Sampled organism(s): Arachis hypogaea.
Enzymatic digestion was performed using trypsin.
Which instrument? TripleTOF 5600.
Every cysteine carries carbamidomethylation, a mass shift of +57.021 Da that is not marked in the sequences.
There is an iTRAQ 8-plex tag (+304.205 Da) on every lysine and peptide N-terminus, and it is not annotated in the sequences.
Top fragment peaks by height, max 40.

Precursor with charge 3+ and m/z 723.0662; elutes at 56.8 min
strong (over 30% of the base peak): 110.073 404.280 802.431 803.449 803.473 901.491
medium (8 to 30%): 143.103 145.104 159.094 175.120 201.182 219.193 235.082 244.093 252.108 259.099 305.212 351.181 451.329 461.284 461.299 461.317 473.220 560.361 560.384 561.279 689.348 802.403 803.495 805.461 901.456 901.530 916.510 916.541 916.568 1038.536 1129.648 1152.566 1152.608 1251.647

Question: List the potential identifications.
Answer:
#1 VGVQDIVNHVLQAWER | 0.99

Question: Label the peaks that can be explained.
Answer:
y1	175.12
y4	561.28
y5	689.35
y6	802.43
y7	901.49
y8	1038.54
y9	1152.61
y10	1251.65
b1	404.28
b2	461.30
b3	560.36
b5	803.45
b6	916.54
b8	1129.65
y3-NH3	473.22
int QD	244.09
int NH	252.11
Imm-H	110.07
Imm-W	159.09
tag ion	305.21

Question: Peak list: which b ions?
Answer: b1, b2, b3, b5, b6 and b8.

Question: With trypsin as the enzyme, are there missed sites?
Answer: No, none.

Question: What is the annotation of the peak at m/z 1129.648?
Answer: m/z: 1129.648 | Ion: b8 | Description: the first 8 residues (VGVQDIVN), charge 1+